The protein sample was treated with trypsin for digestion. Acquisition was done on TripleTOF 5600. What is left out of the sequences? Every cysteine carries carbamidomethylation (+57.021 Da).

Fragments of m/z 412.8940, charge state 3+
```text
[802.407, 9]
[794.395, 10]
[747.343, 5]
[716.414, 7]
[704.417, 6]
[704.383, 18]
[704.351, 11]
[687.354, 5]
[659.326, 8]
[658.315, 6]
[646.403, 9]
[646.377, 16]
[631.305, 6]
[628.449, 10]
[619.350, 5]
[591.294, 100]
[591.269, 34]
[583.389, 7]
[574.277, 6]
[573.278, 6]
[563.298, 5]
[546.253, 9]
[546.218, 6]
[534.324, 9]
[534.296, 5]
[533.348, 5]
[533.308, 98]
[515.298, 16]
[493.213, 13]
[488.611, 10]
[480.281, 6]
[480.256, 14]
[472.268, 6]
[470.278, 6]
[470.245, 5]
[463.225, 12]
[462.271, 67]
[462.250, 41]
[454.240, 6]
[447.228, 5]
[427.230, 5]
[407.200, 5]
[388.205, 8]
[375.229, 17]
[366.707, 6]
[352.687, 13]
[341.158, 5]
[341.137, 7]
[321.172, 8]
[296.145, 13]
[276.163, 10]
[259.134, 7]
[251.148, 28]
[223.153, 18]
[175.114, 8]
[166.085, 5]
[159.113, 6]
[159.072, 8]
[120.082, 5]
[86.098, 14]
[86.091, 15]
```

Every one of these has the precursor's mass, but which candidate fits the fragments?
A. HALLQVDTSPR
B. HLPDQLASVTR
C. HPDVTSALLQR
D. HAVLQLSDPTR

B
How many b and y ions match? 1 for A, 12 for B, 0 for C and 1 for D.

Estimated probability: 0.99
Identified fragments: 86.098 (imm(L/I)); 175.114 (y1); 223.153 (a2); 251.148 (b2); 259.134 (y2-NH3); 276.163 (y2); 296.145 (b5(2+)); 352.687 (b6(2+)); 375.229 (y3); 388.205 (b7(2+)); 462.271 (y4); 463.225 (b4); 515.298 (y5-H2O); 533.308 (y5); 573.278 (b5-H2O); 591.294 (b5); 646.377 (y6); 687.354 (b6-NH3); 704.383 (b6)